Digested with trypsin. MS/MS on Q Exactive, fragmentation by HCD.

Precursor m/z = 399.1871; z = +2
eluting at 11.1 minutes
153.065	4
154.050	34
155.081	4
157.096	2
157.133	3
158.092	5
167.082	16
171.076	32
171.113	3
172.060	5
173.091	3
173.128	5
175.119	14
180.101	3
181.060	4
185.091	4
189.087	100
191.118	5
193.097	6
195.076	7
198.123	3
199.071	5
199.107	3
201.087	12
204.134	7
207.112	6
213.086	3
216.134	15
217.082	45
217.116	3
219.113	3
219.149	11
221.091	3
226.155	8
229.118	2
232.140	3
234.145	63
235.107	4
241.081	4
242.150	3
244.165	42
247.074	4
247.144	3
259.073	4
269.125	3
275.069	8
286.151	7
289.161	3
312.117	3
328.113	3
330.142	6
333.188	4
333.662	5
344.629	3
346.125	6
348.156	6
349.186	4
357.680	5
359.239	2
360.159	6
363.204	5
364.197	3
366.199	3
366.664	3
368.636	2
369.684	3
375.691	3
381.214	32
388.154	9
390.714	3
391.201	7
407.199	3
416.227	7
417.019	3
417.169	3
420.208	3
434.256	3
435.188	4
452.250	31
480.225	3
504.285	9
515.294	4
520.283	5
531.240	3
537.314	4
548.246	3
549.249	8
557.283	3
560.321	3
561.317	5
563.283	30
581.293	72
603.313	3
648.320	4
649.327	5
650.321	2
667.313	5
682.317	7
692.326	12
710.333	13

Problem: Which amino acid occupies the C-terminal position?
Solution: Lysine [K].

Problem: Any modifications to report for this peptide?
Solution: No modification to report.

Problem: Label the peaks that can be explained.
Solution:
- 234.145: y2 +SK
- 381.214: y3 +F
- 452.250: y4 +A
- 581.293: y5 +E
- 710.333: y6 +E
- 217.082: b2 +SE
- 346.125: b3 +E
- 216.134: y2-H2O
- 217.116: y2-NH3
- 363.204: y3-H2O
- 563.283: y5-H2O
- 692.326: y6-H2O
- 199.071: b2-H2O
- 328.113: b3-H2O
- 189.087: a2
- 173.091: EA-CO internal
- 191.118: AF-CO internal
- 201.087: EA internal
- 207.112: FS-CO internal
- 219.113: AF internal
- 235.107: FS internal
- 330.142: EAF-H2O internal
- 348.156: EAF internal
- 435.188: EAFS internal

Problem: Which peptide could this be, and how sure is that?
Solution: SEEAFSK
Conf.: almost certain

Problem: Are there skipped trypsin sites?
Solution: None present.

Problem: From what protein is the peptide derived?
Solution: Glutamate-1-semialdehyde 2,1-aminomutase, chloroplastic (GSA, P31593, Nicotiana tabacum), residues 57 to 63 (not unique: other genes encoding it, 3).

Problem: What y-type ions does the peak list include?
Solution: y2, y3, y4, y5 and y6.

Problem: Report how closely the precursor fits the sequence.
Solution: The error is -0.8 ppm relative to the theoretical m/z of 399.1874.